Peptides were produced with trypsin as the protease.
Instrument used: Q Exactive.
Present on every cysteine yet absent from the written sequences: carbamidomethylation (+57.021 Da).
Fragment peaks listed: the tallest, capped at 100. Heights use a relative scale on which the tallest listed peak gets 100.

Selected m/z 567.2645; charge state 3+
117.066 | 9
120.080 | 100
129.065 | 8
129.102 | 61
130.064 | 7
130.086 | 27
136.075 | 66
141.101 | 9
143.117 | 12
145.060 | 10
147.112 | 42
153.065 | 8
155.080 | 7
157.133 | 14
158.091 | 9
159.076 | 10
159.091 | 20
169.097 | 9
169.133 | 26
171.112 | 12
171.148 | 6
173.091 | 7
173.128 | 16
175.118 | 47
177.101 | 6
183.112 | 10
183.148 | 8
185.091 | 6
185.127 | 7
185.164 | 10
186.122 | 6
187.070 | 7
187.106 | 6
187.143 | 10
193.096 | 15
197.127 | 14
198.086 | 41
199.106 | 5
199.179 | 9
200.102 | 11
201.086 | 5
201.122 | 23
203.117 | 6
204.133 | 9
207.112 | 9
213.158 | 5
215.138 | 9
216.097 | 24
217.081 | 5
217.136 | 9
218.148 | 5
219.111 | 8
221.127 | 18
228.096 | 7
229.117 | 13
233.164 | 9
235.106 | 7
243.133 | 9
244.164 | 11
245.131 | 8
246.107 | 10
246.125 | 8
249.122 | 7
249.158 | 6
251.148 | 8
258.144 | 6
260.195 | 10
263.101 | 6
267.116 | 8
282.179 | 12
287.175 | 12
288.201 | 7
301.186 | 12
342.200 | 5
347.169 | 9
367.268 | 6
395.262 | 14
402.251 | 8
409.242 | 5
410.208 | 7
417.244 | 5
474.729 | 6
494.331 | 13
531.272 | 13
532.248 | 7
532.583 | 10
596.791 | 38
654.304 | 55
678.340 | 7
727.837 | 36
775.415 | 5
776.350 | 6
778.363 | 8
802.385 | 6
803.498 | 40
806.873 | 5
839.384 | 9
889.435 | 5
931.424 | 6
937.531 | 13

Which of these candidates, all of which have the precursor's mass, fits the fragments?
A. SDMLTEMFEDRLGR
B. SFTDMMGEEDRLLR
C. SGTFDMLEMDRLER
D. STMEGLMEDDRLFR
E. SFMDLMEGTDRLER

C

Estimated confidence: 99%
Matched peaks: a2 = 117.07, F immonium = 120.08, b2 = 145.06, y1-17 = 158.09, y1 = 175.12, b3-18 = 228.10, b3 = 246.11, y4(2+) = 287.18, y6(2+) = 410.21, y3 = 417.24, y7(2+) = 474.73, y8(2+) = 531.27, y9(2+) = 596.79, y10(2+) = 654.30, y11(2+) = 727.84, y12(2+) = 778.36, y6-17 = 802.39, y13(2+) = 806.87, y7-17 = 931.42